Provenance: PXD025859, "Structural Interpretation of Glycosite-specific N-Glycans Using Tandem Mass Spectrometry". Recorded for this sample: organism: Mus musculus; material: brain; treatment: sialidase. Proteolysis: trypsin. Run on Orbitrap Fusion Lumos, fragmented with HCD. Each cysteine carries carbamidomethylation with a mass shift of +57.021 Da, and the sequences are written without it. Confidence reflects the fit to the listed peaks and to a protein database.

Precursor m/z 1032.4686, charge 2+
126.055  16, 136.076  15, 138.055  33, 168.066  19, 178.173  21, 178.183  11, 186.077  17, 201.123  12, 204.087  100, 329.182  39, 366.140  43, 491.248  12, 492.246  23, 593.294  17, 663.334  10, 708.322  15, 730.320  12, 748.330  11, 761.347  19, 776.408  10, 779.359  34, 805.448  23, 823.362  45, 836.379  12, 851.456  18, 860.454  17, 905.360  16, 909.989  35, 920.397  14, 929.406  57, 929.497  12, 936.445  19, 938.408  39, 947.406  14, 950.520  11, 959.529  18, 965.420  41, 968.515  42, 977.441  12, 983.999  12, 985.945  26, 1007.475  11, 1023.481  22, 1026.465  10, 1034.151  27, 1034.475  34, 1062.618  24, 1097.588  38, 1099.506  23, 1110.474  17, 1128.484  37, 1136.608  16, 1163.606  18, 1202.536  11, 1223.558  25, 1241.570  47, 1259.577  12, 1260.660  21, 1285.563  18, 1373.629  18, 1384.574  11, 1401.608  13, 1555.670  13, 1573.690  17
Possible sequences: {"SIQYTDAGEYICTASNTIG": "99%"}
Calculated mass: 2062.9154 Da | Mass error: +3.5 ppm | Share of listed intensity explained: 38% | Cleavages seen: 12 of 18 | Measured neutral mass: 2062.923 Da | Specificity: one end was not made by the enzyme | Order taken from the database: S1-I2, T13-A14, S15-G19
Ions assigned:
b11+	1241.570
y8+	823.362
b9+	965.420
b3+	329.182
b10+	1128.484
b7+	779.359
b11-H2O+	1223.558
b4+	492.246
y10+	1099.506
y9+	936.445
b7-H2O+	761.347
y12+	1285.563
b5+	593.294
b14+	1573.690
b10-H2O+	1110.474
imm. Y	136.076
b6+	708.322
b9-H2O+	947.406
b12+	1401.608
b14-H2O+	1555.670
y5+	491.248
b8+	836.379
b2+	201.123
b12-NH3+	1384.574
y7+	663.334